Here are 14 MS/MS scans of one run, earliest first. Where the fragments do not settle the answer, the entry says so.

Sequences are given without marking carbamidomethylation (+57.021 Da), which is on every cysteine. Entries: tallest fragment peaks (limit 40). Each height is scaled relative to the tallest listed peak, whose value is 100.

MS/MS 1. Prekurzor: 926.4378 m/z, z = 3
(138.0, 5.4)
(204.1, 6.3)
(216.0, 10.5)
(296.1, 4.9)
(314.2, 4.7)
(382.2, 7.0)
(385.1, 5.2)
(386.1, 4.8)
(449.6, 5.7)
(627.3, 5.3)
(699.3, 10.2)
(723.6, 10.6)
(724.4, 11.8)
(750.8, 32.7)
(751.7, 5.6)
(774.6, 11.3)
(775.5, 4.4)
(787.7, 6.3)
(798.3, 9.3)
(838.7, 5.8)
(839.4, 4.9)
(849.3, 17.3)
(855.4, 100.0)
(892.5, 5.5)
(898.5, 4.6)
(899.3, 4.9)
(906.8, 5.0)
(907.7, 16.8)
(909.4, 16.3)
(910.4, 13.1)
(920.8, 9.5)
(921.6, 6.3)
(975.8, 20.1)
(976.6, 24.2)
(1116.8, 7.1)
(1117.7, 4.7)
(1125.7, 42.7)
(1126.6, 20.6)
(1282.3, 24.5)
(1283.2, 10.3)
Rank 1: SQPSQPSDHHETPPAAPDRN[+0.9840]PQNIR 75%; else SQPSQPSDHHETPPAAPDRNPQ[+0.9840]NIR 10%
Taxon: Homo sapiens
Neutral mass: 2776.292 Da
Fragment ions for the first candidate:
y20^2	1125.7
y20^3	750.8
y17^2	975.8
y16^2	907.7
y14^2	774.6
y13^2	723.6
b2	216.0
prec-H2O^3	920.8
b4-H2O	382.2
y5	627.3
y3-NH3	385.1
b3-NH3	296.1
y15^2	839.4
y5^2	314.2
y7	898.5

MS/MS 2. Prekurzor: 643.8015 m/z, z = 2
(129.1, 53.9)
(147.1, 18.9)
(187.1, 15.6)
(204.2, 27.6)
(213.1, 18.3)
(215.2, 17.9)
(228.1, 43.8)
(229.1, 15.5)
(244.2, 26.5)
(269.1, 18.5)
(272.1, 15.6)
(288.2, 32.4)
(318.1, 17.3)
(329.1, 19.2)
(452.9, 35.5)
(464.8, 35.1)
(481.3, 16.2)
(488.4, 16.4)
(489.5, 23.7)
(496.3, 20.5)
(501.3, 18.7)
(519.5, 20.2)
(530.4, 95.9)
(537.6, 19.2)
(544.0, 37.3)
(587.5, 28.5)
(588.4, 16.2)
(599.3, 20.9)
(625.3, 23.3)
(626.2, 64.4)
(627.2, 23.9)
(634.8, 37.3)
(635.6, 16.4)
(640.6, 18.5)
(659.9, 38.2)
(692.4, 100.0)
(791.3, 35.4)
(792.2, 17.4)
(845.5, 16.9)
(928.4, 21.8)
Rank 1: LNMHMNVQ[+0.9840]NGK 80%; else LNMHMN[+0.9840]VQNGK 10%; else LNMHMNVQN[+0.9840]GK 5%
Taxon: Homo sapiens
Neutral mass: 1285.588 Da
Fragment ions for the first candidate:
y9^2	530.4
y1-H2O	129.1
b2	228.1
prec-H2O^2	634.8
y7	791.3
y8^2	464.8
y10^2	587.5
y2	204.2
y8	928.4
a5	599.3
b4	496.3
y1	147.1
y7+i	792.2
y3	318.1
y2-NH3	187.1

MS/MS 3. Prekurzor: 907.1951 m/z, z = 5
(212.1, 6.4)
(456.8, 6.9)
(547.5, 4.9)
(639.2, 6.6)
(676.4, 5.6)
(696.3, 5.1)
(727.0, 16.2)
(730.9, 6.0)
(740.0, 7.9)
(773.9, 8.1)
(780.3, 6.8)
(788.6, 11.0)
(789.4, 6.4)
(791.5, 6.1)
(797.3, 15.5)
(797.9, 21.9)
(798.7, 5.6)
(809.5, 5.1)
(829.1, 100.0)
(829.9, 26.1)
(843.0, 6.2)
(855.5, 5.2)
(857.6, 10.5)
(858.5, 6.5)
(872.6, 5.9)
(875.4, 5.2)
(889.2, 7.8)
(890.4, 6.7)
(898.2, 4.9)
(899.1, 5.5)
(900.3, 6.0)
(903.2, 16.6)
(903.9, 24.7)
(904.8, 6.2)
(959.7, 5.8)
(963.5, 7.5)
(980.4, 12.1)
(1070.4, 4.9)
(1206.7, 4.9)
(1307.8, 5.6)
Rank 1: HSQGLRDQGNQEQDPNISN[+0.9840]GEEEEEKEPGEVGTHNDNQER isolated at M+1 45%; else HSQGLRDQ[+0.9840]GNQEQDPNISN[+0.9840]GEEEEEKEPGEVGTHNDNQER 10%; else HSQ[+0.9840]GLRDQGNQEQDPNISN[+0.9840]GEEEEEKEPGEVGTHNDNQER 5%; else HSQ[+0.9840]GLRDQGNQEQDPNISNGEEEEEKEPGEVGTHNDNQER isolated at M+1 5%
Neutral mass: 4530.939 Da (M+1 peak)
Fragment ions for the first candidate:
b16^2	903.2
y13^2	727.0
b14^2	797.3
y26^3	980.4
b14-H2O^2	788.6
b13^2	740.0
y7^2	456.8
y14^2	791.5
b17^2	959.7
y23^2	1307.8
b10^2	547.5
y21^2	1206.7
y9	1070.4

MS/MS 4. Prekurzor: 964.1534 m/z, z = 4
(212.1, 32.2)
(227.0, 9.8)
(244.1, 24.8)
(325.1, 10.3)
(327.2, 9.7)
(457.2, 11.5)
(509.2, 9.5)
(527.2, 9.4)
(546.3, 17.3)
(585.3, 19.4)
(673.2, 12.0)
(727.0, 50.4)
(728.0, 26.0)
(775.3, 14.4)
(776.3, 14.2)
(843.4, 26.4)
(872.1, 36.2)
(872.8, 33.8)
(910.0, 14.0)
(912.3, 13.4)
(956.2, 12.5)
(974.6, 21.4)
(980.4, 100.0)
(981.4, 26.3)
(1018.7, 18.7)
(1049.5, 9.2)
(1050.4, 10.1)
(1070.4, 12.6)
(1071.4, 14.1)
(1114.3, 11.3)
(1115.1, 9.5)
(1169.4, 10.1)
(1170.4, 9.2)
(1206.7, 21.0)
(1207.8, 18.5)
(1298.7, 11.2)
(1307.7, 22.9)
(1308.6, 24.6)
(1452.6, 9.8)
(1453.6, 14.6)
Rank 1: DQGNQ[+0.9840]EQDPNISN[+0.9840]GEEEEEKEPGEVGTHNDNQER 30%; else DQGN[+0.9840]QEQDPNISN[+0.9840]GEEEEEKEPGEVGTHNDNQER 20%; else DQGN[+0.9840]QEQDPNISNGEEEEEKEPGEVGTHNDNQER isolated at M+1 10%
Neutral mass: 3852.584 Da
Fragment ions for the first candidate:
y26^3	980.4
y13^2	727.0
y23^3	872.1
y22^3	843.4
b2	244.1
y23^2	1307.7
y21^2	1206.7
y10^2	585.3
y27^3	1018.7
y4	546.3
y6	775.3
y24^3	910.0
y7	912.3
y9	1070.4
b6	673.2
y11	1298.7
y10	1169.4
b2-NH3	227.0
y13	1452.6
y10+i	1170.4

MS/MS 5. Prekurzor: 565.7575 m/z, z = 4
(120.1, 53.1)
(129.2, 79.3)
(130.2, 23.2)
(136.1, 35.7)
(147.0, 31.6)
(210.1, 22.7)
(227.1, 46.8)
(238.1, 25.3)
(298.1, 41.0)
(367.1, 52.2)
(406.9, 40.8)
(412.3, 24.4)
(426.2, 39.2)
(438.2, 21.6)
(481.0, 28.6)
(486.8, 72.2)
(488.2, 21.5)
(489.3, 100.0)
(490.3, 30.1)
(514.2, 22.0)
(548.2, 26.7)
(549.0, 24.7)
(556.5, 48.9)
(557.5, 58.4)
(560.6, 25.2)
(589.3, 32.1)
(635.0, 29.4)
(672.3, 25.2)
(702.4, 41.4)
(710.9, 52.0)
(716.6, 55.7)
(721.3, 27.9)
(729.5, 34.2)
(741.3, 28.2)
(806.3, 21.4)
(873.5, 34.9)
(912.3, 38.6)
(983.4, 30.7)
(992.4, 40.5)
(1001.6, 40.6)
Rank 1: LNMHMNVQN[+0.9840]GKWDSDPSGTK 70%; else LNMHMNVQ[+0.9840]NGKWDSDPSGTK 15%
Taxon: Homo sapiens
Neutral mass: 2259.001 Da
Fragment ions for the first candidate:
y5	489.3
y1-H2O	129.2
y19^3	716.6
y13^2	710.9
y9	992.4
y11^2	589.3
y1	147.0
y5+i	490.3
b11^2 or y17^3	635.0
b6	741.3
y10^2	560.6
b2-H2O	210.1
y8	806.3

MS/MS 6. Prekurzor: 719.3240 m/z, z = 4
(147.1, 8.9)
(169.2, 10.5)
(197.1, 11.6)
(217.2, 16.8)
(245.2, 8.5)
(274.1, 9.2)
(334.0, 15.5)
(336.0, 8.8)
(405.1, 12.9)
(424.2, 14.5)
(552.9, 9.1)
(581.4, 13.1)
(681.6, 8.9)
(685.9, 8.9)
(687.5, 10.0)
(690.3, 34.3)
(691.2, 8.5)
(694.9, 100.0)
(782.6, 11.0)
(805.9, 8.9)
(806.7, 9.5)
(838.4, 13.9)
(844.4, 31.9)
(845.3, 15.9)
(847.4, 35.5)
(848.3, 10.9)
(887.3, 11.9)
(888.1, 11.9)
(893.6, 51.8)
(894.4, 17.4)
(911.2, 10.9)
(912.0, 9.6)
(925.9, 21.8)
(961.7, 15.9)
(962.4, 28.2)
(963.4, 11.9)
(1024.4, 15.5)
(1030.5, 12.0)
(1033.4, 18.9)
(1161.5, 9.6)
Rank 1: VPFDAATLHTSTAMAAQHGMDDDGTGQ[+0.9840]K 75%
Neutral mass: 2873.267 Da
Fragment ions:
y26^3	893.6
y25^3	844.4
b18^2 or y27^3	925.9
y10	1024.4
y11^2	581.4
y20^2	1030.5
b2	197.1
y18^2	911.2
a2	169.2
y20^3	687.5
y11	1161.5
y1	147.1

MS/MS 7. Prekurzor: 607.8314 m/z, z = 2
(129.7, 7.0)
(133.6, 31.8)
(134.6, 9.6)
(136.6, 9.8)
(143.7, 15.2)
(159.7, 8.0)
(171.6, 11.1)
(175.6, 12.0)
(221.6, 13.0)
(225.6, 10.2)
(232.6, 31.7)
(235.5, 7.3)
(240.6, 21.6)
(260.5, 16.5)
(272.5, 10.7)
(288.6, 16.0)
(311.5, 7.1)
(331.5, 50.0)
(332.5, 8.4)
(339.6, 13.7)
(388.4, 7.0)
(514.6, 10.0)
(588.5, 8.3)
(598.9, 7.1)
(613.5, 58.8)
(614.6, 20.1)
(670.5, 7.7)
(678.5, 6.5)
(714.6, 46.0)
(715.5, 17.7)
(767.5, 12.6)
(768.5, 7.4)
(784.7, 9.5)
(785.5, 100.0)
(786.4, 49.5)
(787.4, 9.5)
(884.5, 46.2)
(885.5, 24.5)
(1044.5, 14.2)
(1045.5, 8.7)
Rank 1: GLCVATPVQ[+0.9840]LR 90%
Neutral mass: 1213.648 Da
Fragment ions:
y7	785.5
y5	613.5
b3	331.5
y7+i	786.4
y8	884.5
y6	714.6
y8+i	885.5
y5+i	614.6
y6+i	715.5
y2	288.6
y9	1044.5
y7-H2O	767.5
y9+i	1045.5
prec-H2O^2	598.9

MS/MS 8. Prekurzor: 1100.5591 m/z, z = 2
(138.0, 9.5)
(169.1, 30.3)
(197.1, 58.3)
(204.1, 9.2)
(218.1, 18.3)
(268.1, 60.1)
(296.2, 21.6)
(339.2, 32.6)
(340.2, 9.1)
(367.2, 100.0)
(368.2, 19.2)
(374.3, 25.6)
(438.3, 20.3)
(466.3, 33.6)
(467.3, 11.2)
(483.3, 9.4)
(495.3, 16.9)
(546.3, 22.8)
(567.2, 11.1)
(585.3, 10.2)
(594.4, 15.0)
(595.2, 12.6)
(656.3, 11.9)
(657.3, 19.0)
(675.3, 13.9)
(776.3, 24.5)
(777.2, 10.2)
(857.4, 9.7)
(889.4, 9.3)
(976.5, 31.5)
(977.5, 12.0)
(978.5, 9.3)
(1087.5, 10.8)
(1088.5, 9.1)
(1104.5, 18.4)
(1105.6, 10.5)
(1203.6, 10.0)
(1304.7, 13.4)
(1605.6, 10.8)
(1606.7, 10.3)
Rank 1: VPVAVQGEDTVQSLTQ[+0.9840]GDGVAK isolated at M+1 90%
Taxon: Homo sapiens
Neutral mass: 2199.104 Da (M+1 peak)
Fragment ions:
b4	367.2
a3	268.1
b2	197.1
b5	466.3
a4	339.2
y10	976.5
a2	169.1
y4	374.3
y8	776.3
y6	546.3
b3	296.2
a5	438.3
b4+i	368.2
y7-H2O	657.3
y11	1104.5
y2	218.1
b6	594.4
y7	675.3
y13	1304.7
y10+i	977.5
b5+i	467.3
y11-NH3	1087.5
y16	1605.6
y11+i	1105.6
y16+i	1606.7
y8+i	777.2
y12	1203.6
y9	889.4
y11-NH3+i	1088.5

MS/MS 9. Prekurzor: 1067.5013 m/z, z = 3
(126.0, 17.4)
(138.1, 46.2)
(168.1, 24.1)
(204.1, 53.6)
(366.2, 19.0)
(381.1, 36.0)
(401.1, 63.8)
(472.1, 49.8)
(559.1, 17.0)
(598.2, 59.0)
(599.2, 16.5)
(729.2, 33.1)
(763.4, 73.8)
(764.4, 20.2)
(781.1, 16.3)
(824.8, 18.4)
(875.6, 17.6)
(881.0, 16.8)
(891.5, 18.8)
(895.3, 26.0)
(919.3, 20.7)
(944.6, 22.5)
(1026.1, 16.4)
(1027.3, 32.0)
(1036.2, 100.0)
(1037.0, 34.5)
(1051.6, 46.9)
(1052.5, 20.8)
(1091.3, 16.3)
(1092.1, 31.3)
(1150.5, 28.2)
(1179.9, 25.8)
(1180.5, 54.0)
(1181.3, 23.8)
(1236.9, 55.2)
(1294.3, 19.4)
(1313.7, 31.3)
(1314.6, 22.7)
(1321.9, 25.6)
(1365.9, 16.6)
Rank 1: unassigned
Neutral mass: 3199.482 Da

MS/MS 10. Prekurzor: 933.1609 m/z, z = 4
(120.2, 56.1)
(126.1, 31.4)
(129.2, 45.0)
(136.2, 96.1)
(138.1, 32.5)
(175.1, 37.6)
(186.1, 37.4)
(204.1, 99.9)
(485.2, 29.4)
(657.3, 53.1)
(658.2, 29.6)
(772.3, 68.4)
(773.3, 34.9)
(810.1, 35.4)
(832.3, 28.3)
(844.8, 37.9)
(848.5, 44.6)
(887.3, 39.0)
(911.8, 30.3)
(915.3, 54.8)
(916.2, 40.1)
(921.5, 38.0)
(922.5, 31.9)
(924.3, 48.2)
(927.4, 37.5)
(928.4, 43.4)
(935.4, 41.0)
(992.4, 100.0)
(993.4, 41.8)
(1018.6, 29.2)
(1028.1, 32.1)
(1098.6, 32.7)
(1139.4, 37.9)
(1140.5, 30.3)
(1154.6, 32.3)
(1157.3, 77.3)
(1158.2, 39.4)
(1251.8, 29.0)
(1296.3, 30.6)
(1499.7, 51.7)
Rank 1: GPQGHQGPAGPP[+15.9949]GP[+15.9949]P[+15.9949]GPPGPP[+15.9949]GVSGGGYDFGYDGDFYR 20%; else GPQGHQGPAGPP[+15.9949]GP[+15.9949]P[+15.9949]GPP[+15.9949]GPPGVSGGGYDFGYDGDFYR 5%; else GPQGHQGPAGPP[+15.9949]GPP[+15.9949]GPP[+15.9949]GP[+15.9949]PGVSGGGYDFGYDGDFYR 5%
Neutral mass: 3728.614 Da
Fragment ions for the first candidate:
y8	992.4
Y immonium	136.2
b27^2	1157.3
y6	772.3
F immonium	120.2
y5	657.3
y8+i	993.4
y7	935.4
b10	887.3
b19^2	844.8
y9	1139.4
y1	175.1
y6+i	773.3
y21^2	1098.6
b13	1154.6
b23^2	1028.1
b29^2	1296.3
y9+i	1140.5
y5+i	658.2
y3	485.2

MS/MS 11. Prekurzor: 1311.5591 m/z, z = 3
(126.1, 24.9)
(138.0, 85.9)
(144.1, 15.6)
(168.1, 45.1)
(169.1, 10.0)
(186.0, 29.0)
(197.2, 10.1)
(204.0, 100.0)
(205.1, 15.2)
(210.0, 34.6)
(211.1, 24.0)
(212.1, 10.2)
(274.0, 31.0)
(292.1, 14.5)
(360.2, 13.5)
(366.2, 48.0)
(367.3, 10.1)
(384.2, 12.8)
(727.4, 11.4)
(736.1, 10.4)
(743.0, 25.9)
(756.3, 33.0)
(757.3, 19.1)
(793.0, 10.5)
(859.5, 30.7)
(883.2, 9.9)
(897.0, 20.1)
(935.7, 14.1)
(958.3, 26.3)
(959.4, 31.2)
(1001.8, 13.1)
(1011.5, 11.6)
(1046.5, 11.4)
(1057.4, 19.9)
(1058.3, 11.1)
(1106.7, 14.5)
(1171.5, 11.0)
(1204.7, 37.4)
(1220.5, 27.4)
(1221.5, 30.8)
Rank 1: SMQPGSDQN[+0.9840]HFCQPTDVAVDPGTGAIYVSDGYCNSR isolated at M+1 45%; else SMQPGSDQ[+0.9840]NHFCQPTDVAVDPGTGAIYVSDGYCNSR isolated at M+1 10%
Neutral mass: 3931.655 Da (M+1 peak)
Fragment ions for the first candidate:
y6	756.3
y10	1220.5
y8	958.3
y9	1057.4
y6+i	757.3
b18^2 or y19^2	1001.8
y9+i	1058.3

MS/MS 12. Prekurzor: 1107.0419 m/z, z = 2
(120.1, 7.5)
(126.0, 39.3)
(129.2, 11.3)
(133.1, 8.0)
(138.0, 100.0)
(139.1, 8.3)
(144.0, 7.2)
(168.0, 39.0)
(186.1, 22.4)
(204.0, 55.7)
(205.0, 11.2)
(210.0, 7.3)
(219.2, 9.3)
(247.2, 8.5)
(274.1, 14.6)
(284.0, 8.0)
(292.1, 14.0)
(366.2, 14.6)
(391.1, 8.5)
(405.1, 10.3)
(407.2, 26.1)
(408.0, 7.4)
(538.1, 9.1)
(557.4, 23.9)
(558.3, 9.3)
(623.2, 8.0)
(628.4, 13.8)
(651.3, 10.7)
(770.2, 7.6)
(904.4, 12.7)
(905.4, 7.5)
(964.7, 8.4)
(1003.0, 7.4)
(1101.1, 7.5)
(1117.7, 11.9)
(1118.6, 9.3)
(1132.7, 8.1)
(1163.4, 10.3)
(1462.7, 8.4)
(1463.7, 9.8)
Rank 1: FVCMLVTEDN[+0.9840]VFEAPTIVK 85%
Taxon: Homo sapiens
Neutral mass: 2212.069 Da
Fragment ions:
b3	407.2
y5	557.4
y6	628.4
y8	904.4
y1-H2O	129.2
b5	651.3
y13	1463.7
a2	219.2
y10	1118.6
y5+i	558.3
b4	538.1
b2	247.2
a5	623.2
y8+i	905.4
b3+i	408.0

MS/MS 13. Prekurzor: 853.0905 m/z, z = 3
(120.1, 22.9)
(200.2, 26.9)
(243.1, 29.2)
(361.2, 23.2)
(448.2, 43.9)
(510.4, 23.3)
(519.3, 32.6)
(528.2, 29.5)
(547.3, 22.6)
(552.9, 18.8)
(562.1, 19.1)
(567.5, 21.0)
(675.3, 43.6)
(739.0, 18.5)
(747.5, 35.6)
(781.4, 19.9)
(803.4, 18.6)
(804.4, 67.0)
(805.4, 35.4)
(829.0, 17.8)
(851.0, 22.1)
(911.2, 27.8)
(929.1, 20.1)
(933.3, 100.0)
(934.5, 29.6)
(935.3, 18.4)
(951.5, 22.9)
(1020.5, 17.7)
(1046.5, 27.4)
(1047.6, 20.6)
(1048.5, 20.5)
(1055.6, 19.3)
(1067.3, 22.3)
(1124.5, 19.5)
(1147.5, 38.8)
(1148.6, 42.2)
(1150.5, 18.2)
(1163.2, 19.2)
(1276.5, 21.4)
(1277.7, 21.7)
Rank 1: QALNEHFQSILQ[+0.9840]TLEEQVSGER 80%; else QALNEHFQSILQTLEEQVSGER isolated at M+1 5%; else QALNEHFQSILQTLEEQ[+0.9840]VSGER 5%
Taxon: Homo sapiens
Neutral mass: 2556.250 Da
Fragment ions for the first candidate:
y8	933.3
y7	804.4
y4	448.2
y6	675.3
y10	1147.5
b13-H2O^2	747.5
y7+i	805.4
y8+i	934.5
b9^2 or a5	528.2
y9	1046.5
b2	200.2
y3	361.2
F immonium	120.1
b8-NH3	951.5
y5	547.3
y11+i	1277.7
y11	1276.5
y9+i	1047.6
b18^2 or b9	1055.6
b10-H2O	1150.5

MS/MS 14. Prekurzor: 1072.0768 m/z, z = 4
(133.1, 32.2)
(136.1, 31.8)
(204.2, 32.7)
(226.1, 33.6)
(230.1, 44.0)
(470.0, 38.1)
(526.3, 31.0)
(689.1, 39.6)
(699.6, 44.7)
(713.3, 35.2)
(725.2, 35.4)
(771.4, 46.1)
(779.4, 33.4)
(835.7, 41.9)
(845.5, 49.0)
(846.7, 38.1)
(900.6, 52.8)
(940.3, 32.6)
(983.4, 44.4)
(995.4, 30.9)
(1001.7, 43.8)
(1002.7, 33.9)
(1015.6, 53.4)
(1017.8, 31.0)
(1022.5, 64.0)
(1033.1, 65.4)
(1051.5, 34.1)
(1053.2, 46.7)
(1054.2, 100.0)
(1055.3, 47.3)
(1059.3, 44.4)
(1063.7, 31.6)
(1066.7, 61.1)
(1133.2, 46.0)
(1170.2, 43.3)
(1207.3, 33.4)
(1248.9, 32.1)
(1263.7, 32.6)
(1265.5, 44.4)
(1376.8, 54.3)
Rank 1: TIHLTM[+15.9949]PQLVLQGSYDLQDLLAQAELPAILHTELNLQK isolated at M+1 25%; else TIHLTM[+15.9949]PQLVLQ[+0.9840]GSYDLQDLLAQAELPAILHTELNLQK 10%; else TIHLTM[+15.9949]PQLVLQGSYDLQ[+0.9840]DLLAQAELPAILHTELNLQK 10%; else TIHLTM[+15.9949]PQLVLQGSYDLQDLLAQAELPAILHTELNLQ[+0.9840]K 5%
Neutral mass: 4284.278 Da (M+1 peak)
Fragment ions for the first candidate:
y12	1376.8
y7	845.5
y18^2	1001.7
y12^2	689.1
b8^2	470.0
b13^2	725.2
b6	713.3
b9	1051.5
b11	1263.7
Y immonium	136.1
b9^2	526.3

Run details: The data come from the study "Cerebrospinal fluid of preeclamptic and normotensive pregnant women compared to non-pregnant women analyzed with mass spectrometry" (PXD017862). The sample was obtained from Homo sapiens. Conditions of this sample: material: cerebrospinal fluid; clinical group: non-pregnant. Proteolysis: trypsin. Spectra were recorded on Orbitrap Fusion Lumos using HCD fragmentation. MS2 resolution: low (0.5 m/z tolerance).